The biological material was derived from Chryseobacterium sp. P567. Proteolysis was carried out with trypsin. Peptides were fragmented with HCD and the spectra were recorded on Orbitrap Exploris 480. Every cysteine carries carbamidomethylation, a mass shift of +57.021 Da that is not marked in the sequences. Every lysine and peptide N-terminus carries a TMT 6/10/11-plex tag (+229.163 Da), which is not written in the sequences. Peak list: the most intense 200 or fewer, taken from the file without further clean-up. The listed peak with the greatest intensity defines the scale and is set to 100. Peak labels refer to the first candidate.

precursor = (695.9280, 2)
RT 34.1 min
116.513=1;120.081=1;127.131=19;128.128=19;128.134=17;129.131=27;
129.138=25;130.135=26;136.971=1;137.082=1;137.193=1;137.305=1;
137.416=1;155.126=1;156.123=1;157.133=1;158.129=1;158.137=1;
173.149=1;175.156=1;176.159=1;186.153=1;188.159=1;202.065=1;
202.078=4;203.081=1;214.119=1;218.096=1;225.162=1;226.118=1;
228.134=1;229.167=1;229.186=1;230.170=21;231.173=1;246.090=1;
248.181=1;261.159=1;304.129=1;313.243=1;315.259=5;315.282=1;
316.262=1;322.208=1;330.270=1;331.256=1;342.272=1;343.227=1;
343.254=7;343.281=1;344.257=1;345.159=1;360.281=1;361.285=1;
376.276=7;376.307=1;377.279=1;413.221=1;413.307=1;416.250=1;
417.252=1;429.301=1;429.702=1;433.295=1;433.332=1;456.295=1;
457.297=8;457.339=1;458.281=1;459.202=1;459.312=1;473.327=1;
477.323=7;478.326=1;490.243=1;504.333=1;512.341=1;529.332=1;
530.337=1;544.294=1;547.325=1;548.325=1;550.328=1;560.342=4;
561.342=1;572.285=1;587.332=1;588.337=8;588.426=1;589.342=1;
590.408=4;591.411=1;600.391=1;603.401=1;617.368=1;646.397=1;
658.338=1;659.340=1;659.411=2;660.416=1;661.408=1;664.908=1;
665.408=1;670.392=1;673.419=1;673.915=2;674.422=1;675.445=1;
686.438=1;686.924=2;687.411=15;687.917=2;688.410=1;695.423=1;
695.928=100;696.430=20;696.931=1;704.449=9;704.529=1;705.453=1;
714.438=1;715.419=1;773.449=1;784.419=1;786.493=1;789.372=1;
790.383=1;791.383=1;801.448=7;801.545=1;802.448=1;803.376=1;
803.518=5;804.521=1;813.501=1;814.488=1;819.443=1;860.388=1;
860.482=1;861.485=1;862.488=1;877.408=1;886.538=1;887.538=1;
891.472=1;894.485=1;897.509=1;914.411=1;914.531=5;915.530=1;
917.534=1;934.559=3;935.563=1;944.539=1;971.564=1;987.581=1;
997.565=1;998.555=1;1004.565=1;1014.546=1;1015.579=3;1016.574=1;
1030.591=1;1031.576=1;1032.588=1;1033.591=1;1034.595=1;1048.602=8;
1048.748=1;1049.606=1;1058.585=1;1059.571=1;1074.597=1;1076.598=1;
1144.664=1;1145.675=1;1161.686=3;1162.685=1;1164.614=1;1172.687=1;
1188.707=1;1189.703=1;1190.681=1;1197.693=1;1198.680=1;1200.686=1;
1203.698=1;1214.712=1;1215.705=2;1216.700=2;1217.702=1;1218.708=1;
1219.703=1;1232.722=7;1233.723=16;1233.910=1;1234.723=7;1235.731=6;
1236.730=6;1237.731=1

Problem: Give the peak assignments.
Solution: y1 +K at 376.28; y2 +T at 477.32; y3 +L at 590.41; y4 +N at 704.45; y5 +V at 803.52; y6 +M at 934.56; y7 +N at 1048.60; b1 +L at 343.25; b2 +N at 457.30; b3 +M at 588.34; b4 +V at 687.41; b5 +N at 801.45; b6 +L at 914.53; b7 +T at 1015.58; y2-H2O at 459.31; y4-H2O at 686.44; y5-NH3 at 786.49; y6-NH3 at 917.53; y7-H2O at 1030.59; y7-NH3 at 1031.58; b5-NH3 at 784.42; b6-NH3 at 897.51; b7-H2O at 997.57; b7-NH3 at 998.56; a1 at 315.26; a2 at 429.30; a3 at 560.34; a4 at 659.41; a5 at 773.45; a6 at 886.54; a7 at 987.58; p-H2O²⁺ at 686.92; p²⁺ at 695.93; int VN at 214.12; int NM-CO at 218.10; int NL at 228.13; int NM at 246.09; int NMV at 345.16; int NMVN at 459.20; whole tag at 230.17; reporter ion at 127.13; reporter ion at 128.13; reporter ion at 128.13; reporter ion at 129.13; reporter ion at 129.14; reporter ion at 130.14; whole tag+i at 231.17; a1+i at 316.26; b1+i at 344.26; y1+i at 377.28; y2+i at 478.33; a3+i at 561.34; b3+i at 589.34; y3+i at 591.41; a4+i at 660.42; b4+i at 688.41; p²⁺+i at 696.43; p²⁺+2i at 696.93; y4+i at 705.45; b5+i at 802.45; y5+i at 804.52; a6+i at 887.54; b6+i at 915.53; y6+i at 935.56; b7+i at 1016.57; y7-NH3+i at 1032.59; y7+i at 1049.61

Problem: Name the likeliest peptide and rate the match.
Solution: LNMVNLTK (high)

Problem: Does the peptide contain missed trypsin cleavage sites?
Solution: It has none.